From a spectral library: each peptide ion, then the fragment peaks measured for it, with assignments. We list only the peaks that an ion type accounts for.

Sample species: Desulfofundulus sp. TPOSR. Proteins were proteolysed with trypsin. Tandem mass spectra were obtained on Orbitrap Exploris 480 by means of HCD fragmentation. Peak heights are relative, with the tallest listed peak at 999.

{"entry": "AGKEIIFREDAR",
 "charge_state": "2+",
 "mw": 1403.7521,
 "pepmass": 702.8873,
 "m_z": [112.087, 175.120, 186.124, 229.131, 246.157, 257.162, 361.186, 368.194, 386.206, 499.290, 510.286, 612.373, 629.308, 638.859, 693.882, 694.375, 776.370, 889.450, 1002.542, 1044.593, 1131.588, 1142.597, 1159.615, 1230.652],
 "intensity": [15, 76, 22, 19, 991, 21, 27, 17, 47, 51, 60, 16, 16, 20, 48, 170, 39, 51, 39, 23, 36, 34, 999, 36],
 "ann": ["Imm-R-NH3", "y1", "internal-GK", "y2-NH3", "y2", "b3", "y3", "b4-H2O", "b4", "b5", "y8++", "b6", "y5-NH3", "y10++", "parent-H2O++", "parent-NH3++", "y6-NH3", "y7-NH3", "y8-NH3", "b9", "y9-NH3", "b10-NH3", "b10", "b11"]}
Match confidence: 0.99